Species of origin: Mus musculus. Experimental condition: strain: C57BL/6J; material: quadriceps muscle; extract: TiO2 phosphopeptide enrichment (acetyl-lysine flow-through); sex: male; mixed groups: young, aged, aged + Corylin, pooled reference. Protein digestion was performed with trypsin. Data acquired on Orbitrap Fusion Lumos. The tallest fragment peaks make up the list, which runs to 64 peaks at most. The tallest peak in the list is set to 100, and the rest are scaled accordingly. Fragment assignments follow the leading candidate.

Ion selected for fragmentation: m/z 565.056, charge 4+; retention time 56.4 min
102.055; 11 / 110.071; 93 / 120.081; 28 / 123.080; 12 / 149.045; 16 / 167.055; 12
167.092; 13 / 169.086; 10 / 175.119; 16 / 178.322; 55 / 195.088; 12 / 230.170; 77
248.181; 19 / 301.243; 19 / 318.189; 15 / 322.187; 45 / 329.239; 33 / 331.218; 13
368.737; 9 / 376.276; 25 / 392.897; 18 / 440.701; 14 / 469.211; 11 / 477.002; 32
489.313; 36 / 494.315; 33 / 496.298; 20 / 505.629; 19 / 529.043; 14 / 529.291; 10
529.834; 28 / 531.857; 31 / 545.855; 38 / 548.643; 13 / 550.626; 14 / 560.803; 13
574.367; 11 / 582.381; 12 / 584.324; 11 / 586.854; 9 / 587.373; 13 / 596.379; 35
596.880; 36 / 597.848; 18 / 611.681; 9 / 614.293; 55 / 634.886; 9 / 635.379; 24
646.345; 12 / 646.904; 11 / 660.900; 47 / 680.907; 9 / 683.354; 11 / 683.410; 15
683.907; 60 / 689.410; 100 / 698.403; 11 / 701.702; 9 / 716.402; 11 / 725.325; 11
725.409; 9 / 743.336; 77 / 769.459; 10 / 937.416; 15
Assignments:
689.410: b9++
110.071: immonium H
230.170: cleaved tag
743.336: y5
614.293: y4
660.900: b8++
322.187: y2
545.855: b6++
596.880: b7++ isotope
489.313: b5++
596.379: b7++
120.081: immonium F
505.629: b10+++
175.119: y1
937.416: y7
440.701: y6++
587.373: b7-H2O++
167.092: GH-CO internal
560.803: parent-NH3++++
548.643: b11+++
195.088: GH internal
725.325: y5-H2O
469.211: y7++
102.055: immonium E
Best hit: [TMT6plex]-FK[TMT6plex]VSGLTEGHEYEFR
Confidence: 99%
Modified residues: a TMT 6/10/11-plex tag on the N-terminus and a TMT 6/10/11-plex tag on K2 | Calculated monoisotopic mass: 2256.1945 Da | Matched intensity: 54% | Backbone bonds with an ion: 9 of 14 | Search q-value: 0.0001 | Protein's organism: Mus musculus